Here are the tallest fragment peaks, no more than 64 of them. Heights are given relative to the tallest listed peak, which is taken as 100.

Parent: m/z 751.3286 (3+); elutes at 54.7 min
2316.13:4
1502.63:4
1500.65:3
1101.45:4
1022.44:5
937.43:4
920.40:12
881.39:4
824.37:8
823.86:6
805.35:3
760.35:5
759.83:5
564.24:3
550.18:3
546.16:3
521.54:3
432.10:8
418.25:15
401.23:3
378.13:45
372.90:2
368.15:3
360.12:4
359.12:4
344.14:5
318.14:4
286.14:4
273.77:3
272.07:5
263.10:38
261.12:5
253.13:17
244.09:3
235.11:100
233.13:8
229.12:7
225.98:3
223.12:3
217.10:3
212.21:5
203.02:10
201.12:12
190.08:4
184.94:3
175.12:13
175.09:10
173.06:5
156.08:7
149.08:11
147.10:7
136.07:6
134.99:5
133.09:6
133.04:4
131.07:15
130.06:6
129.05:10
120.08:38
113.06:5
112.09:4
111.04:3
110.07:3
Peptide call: DFDLDGAPYGYTPFC(cam)DSRR
P(correct): 0.90
Lower-ranked matches: none in contention
Modified residues: carbamidomethylation on C15; Theoretical neutral mass: 2250.9640 Da; Bond coverage: 8 of 18; Source protein: UDP-glucose:glycoprotein glucosyltransferase 2 (UGGT2, Q9NYU1); Residues: 1347-1365; Organism: Homo sapiens; Neutral mass: 2250.964 Da; Stretches of unproven order: D1-F2, G6-A7, P8-T12, P13-D16, S17-R18
Interpreted peaks: 112.09 (imm(R-NH3)), 120.08 (imm(F)), 133.04 (imm(C(cam))), 136.07 (imm(Y)), 173.06 (internal-DG), 175.12 (y1+), 201.12 (internal-DL-CO), 229.12 (internal-DL), 233.13 (internal-PY-CO), 235.11 (a2+), 244.09 (internal-DGA), 261.12 (internal-PY), 263.10 (b2+), 286.14 (internal-LDG), 318.14 (internal-PYG), 344.14 (internal-DLD), 360.12 (b3-H2O+), 378.13 (b3+), 401.23 (y3-NH3+), 418.25 (y3+), 759.83 (y12++), 823.86 (y14++), 824.37 (y14++ 13C), 881.39 (y15++), 920.40 (y7-NH3+), 937.43 (y7+), 1500.65 (y12-H2O+)

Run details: This sample is of Homo sapiens origin. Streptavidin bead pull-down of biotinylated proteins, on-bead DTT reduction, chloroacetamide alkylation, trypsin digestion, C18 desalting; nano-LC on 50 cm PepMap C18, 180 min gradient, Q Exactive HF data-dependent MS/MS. Experimental condition: material: cultured cells incubated with human plasma; treatment: human plasma and biotin (TurboID proximity labeling); extract: streptavidin pull-down of biotinylated proteins. Proteins were cut into peptides with trypsin. Fragmentation: HCD.